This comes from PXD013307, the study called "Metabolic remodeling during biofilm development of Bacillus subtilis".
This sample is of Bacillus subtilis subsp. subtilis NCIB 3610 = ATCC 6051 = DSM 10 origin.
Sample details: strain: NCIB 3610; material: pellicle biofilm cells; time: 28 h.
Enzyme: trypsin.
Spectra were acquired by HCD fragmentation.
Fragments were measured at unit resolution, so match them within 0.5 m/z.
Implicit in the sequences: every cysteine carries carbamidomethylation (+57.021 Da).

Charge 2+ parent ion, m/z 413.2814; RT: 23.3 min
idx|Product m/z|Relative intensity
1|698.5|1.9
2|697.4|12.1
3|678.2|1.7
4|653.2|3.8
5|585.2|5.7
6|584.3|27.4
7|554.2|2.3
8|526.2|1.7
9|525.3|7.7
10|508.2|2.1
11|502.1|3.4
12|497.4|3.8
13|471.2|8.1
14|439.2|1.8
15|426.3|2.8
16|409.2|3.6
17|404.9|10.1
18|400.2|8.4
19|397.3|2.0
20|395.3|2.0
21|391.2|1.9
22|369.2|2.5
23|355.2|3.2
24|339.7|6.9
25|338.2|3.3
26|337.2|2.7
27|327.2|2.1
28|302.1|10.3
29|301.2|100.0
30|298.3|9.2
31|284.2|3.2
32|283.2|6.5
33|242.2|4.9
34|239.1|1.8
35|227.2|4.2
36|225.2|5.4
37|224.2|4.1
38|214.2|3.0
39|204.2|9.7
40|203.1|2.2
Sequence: KIIAVPGK (0.99)
PTMs: none | Monoisotopic mass: 824.5484 Da | Precursor mass error: -0.2 ppm | Bonds covered: 6 of 7 | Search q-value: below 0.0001 | Source protein: Leucine--tRNA ligase (leuS, P36430) | Position in protein: 790-797 | Measured neutral mass: 824.548 Da
Assignments: y_2 (204.2), y_3 (301.2), y_4 (400.2), y_5 (471.2), y_6 (584.3), y_7 (697.4), b_2 (242.2), b_3 (355.2), b_4 (426.3), b_5 (525.3), y_3-H2O (283.2), b_2-H2O (224.2), b_2-NH3 (225.2), b_3-H2O (337.2), b_3-NH3 (338.2), b_4-NH3 (409.2), b_5-NH3 (508.2), a_2 (214.2), a_3 (327.2), a_5 (497.4), b_5+i (526.2), y_6+i (585.2), y_7+i (698.5)